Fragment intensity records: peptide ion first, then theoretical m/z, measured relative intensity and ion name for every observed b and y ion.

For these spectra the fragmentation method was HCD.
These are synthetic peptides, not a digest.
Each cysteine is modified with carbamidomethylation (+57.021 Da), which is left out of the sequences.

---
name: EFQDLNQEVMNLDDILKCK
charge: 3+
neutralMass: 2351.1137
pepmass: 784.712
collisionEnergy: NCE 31
moz: [147.113, 277.118, 307.143, 435.238, 548.323, 559.797, 625.318, 661.407, 674.852, 739.373, 776.433, 803.402, 860.424, 891.460, 916.966, 974.479, 1004.544, 1038.509, 1118.587, 1249.628, 1348.696]
h: [15, 12, 65, 36, 43, 7, 12, 14, 12, 34, 42, 24, 100, 34, 50, 90, 37, 13, 43, 53, 17]
assignment: ["y1", "b2", "y2", "y3", "y4", "y9^2", "y10^2", "y5", "y11^2", "y12^2", "y6", "y13^2", "y14^2", "y7", "y15^2", "y16^2", "y8", "y17^2", "y9", "y10", "y11"]

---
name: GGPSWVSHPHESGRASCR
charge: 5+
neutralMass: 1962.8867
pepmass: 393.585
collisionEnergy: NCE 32
moz: [115.050, 175.119, 212.103, 353.674, 353.830, 386.181, 397.190, 431.867, 460.878, 461.712, 493.219, 493.901, 530.241, 578.767, 647.297, 690.813, 740.347]
h: [12, 12, 1, 5, 9, 16, 15, 8, 5, 15, 4, 10, 19, 100, 4, 17, 7]
assignment: ["b2", "y1", "b3", "y6^2", "y9^3", "y10^3", "y7^2", "y11^3", "y12^3", "y8^2", "y4", "y13^3", "y9^2", "y10^2", "y11^2", "y12^2", "y13^2"]

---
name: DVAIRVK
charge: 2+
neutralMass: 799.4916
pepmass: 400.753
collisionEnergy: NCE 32
moz: [147.113, 215.103, 246.181, 286.140, 293.705, 343.240, 402.282, 515.366, 555.325, 586.404]
h: [2, 15, 1, 3, 7, 3, 6, 19, 2, 100]
assignment: ["y1", "b2", "y2", "b3", "y5^2", "y6^2", "y3", "y4", "b5", "y5"]

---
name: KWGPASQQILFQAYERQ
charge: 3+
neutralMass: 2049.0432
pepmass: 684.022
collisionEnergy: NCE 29
moz: [147.076, 270.650, 303.178, 314.166, 315.182, 372.203, 378.195, 397.693, 432.220, 442.225, 469.256, 471.227, 498.767, 527.769, 540.293, 555.309, 595.283, 627.325, 628.843, 666.321, 692.872, 728.391, 755.383, 794.379, 839.931, 868.442, 883.442, 941.448, 952.494, 996.526, 1054.532, 1109.610, 1167.616, 1256.679, 1295.674]
h: [40, 2, 24, 1, 6, 5, 8, 5, 22, 31, 1, 9, 18, 2, 16, 10, 67, 11, 4, 100, 3, 7, 18, 75, 1, 11, 46, 91, 5, 31, 44, 22, 6, 6, 2]
assignment: ["y1", "b5^2", "y2", "b6^2", "b2", "b3", "b7^2", "y6^2", "y3", "b8^2", "b4", "y7^2", "b9^2", "y8^2", "b5", "b10^2", "y4", "b6", "b11^2", "y5", "b12^2", "b13^2", "b7", "y6", "y14^2", "y15^2", "b8", "y7", "b16^2", "b9", "y8", "b10", "y9", "b11", "y10"]

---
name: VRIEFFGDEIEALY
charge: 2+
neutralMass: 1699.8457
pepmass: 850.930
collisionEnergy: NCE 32
moz: [182.081, 256.177, 295.165, 366.202, 369.261, 482.748, 495.245, 498.303, 547.269, 603.811, 645.372, 668.333, 703.851, 792.440, 849.462, 964.489, 1093.531, 1206.615, 1335.658, 1406.695, 1519.779]
h: [25, 5, 38, 2, 3, 11, 2, 14, 48, 16, 16, 30, 8, 20, 7, 29, 100, 30, 39, 69, 5]
assignment: ["y1", "b2", "y2", "y3", "b3", "b8^2", "y4", "b4", "b9^2", "b10^2", "b5", "b11^2", "b12^2", "b6", "b7", "b8", "b9", "b10", "b11", "b12", "b13"]

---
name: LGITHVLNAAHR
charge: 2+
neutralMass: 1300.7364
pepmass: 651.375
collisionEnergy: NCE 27
moz: [175.119, 383.215, 385.245, 454.252, 459.257, 509.781, 522.303, 566.323, 568.295, 594.833, 621.372, 681.379, 734.456, 780.448, 917.506, 990.573, 1018.554, 1127.632]
h: [41, 13, 15, 14, 83, 91, 25, 23, 37, 39, 52, 100, 10, 91, 54, 13, 17, 16]
assignment: ["y1", "y3", "b4", "y4", "y8^2", "y9^2", "b5", "y10^2", "y5", "y11^2", "b6", "y6", "b7", "y7", "y8", "b10", "y9", "b11"]

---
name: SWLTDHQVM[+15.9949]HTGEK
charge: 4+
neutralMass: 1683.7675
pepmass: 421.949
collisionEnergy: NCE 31
moz: [147.113, 274.119, 276.155, 286.145, 333.177, 359.663, 361.506, 399.849, 409.197, 433.531, 434.225, 471.226, 533.252, 541.756, 571.283, 599.269, 649.793, 706.335, 718.319, 799.375, 817.387, 945.446]
h: [43, 100, 4, 10, 36, 2, 14, 4, 3, 31, 62, 56, 7, 50, 45, 38, 93, 10, 26, 3, 20, 14]
assignment: ["y1", "b2", "y2", "y5^2", "y3", "y6^2", "y9^3", "y10^3", "y7^2", "y11^3", "y4", "y12^3", "y13^3", "y9^2", "y5", "y10^2", "y11^2", "y12^2", "y6", "y13^2", "y7", "y8"]

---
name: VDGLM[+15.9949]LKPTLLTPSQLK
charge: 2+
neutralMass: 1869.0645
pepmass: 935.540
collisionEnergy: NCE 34
moz: [147.113, 215.103, 260.197, 272.124, 385.208, 388.255, 475.287, 532.244, 572.340, 613.379, 645.328, 673.388, 773.423, 786.472, 828.492, 899.556, 971.523, 1000.604, 1084.607, 1097.656, 1197.691, 1225.751, 1298.739, 1338.836]
h: [14, 7, 18, 31, 13, 5, 10, 14, 95, 5, 10, 24, 6, 9, 2, 6, 3, 5, 4, 100, 4, 15, 5, 6]
assignment: ["y1", "b2", "y2", "b3", "b4", "y3", "y4", "b5", "y5", "y11^2", "b6", "y6", "b7", "y7", "y15^2", "y8", "b9", "y9", "b10", "y10", "b11", "y11", "b12", "y12"]

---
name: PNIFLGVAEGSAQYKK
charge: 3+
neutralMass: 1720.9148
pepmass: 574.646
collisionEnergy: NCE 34
moz: [147.113, 212.103, 275.208, 319.187, 325.187, 362.703, 391.214, 438.271, 455.735, 472.255, 491.254, 540.788, 566.330, 569.299, 585.340, 625.841, 637.367, 642.361, 699.375, 724.399, 741.429, 755.917, 781.420, 812.466, 812.938, 910.463, 981.500, 1080.568, 1137.590, 1250.674, 1397.742]
h: [31, 100, 22, 8, 55, 7, 17, 30, 8, 32, 25, 5, 14, 18, 12, 14, 22, 81, 12, 32, 29, 3, 95, 7, 3, 51, 63, 5, 20, 8, 3]
assignment: ["y1", "b2", "y2", "y5^2", "b3", "y6^2", "y7^2", "y3", "y8^2", "b4", "y9^2", "y10^2", "y4", "y11^2", "b5", "y12^2", "y5", "b6", "y13^2", "y6", "b7", "y14^2", "y7", "b8", "y15^2", "y8", "y9", "y10", "y11", "y12", "y13"]